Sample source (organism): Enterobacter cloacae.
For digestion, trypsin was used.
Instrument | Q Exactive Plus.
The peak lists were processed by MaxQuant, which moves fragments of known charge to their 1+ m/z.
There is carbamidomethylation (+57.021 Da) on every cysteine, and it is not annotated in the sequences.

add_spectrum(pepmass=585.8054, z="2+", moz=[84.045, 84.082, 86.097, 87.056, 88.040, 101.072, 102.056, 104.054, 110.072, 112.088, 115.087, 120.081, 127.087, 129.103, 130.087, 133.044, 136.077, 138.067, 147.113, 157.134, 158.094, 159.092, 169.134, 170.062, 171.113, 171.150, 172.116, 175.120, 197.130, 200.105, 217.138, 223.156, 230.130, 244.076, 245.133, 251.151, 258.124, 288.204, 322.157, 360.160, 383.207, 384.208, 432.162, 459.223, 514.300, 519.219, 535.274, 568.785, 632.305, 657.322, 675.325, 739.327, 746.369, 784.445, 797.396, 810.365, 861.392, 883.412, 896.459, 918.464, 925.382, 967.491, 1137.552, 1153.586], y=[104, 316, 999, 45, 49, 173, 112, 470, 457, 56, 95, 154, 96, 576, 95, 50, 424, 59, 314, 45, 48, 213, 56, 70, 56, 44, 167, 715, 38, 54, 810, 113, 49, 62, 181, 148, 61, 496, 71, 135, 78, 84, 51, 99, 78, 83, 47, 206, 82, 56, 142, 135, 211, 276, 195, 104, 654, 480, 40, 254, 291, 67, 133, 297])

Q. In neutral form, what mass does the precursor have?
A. With 1.00728 as the proton mass, (m/z − 1.00728) × 2 = 1169.596 Da.

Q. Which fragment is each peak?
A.
  175.120 y1
  288.204 y2
  514.300 y4
  784.445 y6
  258.124 b2
  657.322 b5
  883.412 b7
  158.094 y1-NH3
  384.208 y6-NH3++
  896.459 y7-NH3
  967.491 y8-NH3
  230.130 a2
  383.207 int. RPE
  84.045 imm. E-H2O
  86.097 imm. L/I
  87.056 imm. N
  102.056 imm. E
  112.088 imm. R-NH3
  159.092 imm. W

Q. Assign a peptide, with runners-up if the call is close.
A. WAENRPELR
P(correct): 98%
Other candidates: none found

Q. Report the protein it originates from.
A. Bifunctional protein PutA (putA, A0A7H8UI82), residues 1149 to 1157.

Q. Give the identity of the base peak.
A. The peak at m/z 86.097 is imm. L/I: the immonium ion of leucine or isoleucine.

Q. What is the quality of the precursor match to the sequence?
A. The mass error is +1.8 ppm, as the calculated m/z is 585.8044.

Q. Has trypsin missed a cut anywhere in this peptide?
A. The peptide contains none.